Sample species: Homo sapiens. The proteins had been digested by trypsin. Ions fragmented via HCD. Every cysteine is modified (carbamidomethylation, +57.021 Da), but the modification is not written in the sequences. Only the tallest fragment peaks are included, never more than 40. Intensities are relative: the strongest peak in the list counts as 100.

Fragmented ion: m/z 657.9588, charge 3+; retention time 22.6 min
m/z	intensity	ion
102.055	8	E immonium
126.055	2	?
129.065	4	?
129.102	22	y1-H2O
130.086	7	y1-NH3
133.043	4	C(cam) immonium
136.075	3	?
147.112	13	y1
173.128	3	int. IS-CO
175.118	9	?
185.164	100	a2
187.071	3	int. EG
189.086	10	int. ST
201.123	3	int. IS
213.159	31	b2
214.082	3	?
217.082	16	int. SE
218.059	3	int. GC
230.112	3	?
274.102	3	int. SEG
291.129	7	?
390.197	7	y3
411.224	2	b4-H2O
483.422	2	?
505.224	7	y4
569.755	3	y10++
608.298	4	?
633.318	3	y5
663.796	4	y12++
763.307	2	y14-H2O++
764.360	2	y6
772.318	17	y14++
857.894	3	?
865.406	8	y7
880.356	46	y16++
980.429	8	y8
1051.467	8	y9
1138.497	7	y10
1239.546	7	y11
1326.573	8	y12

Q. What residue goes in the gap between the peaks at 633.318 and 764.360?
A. Spacing 131.042 -> methionine (M), residue mass 131.040.

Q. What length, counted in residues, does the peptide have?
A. A total of 18 residues.

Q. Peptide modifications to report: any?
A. Negative.

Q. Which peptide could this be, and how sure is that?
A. VISEGCSTSADTMKDNEK
Confidence in the match: 0.99

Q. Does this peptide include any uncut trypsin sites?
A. After K14; 1 in total.